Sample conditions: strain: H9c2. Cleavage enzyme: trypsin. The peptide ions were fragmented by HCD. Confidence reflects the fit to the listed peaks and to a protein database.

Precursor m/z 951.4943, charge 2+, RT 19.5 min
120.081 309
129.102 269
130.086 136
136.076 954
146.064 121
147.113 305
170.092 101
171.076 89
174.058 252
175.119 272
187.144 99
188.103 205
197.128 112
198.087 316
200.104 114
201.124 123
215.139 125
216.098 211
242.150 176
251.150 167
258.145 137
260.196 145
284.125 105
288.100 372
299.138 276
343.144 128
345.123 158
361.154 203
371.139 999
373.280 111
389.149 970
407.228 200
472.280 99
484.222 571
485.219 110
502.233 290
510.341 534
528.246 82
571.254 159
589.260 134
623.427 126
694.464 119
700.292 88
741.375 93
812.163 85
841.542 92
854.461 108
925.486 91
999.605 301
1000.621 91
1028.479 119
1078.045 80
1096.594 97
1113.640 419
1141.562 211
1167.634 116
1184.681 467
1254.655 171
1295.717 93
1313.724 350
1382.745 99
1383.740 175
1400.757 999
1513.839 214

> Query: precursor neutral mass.
Multiplying (m/z − 1.00728) by 2 gives a neutral mass of 1900.974 Da.

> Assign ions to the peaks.
147.113  y1
260.196  y2
373.280  y3
510.341  y4
623.427  y5
694.464  y6
841.542  y7
999.605  y9
1113.640  y10
1184.681  y11
1313.724  y12
1400.757  y13
1513.839  y14
174.058  b1
288.100  b2
389.149  b3
502.233  b4
589.260  b5
129.102  y1-18
130.086  y1-17
1295.717  y12-18
1382.745  y13-18
1383.740  y13-17
371.139  b3-18
484.222  b4-18
571.254  b5-18
700.292  b6-18
146.064  a1
361.154  a3
187.144  int(TL-28)
188.103  int(NT-28)
197.128  int(TL-18)
198.087  int(NT-18)
201.124  int(LS)
215.139  int(TL)
216.098  int(NT)
251.150  int(IH)
120.081  imm(F)

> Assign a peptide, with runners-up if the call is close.
(ac)-MNTLSEANGTFAIHLLK
Match confidence: firm, 99%

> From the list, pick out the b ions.
b1, b2, b3, b4 and b5.

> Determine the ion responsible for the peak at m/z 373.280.
m/z 373.280, ion y3, the last 3 residues (LLK), charge 1+.

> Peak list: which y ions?
y1, y2, y3, y4, y5, y6, y7, y9, y10, y11, y12, y13 and y14.

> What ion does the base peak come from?
m/z 1400.757 = y13; the last 13 residues (SEANGTFAIHLLK), charge 1+.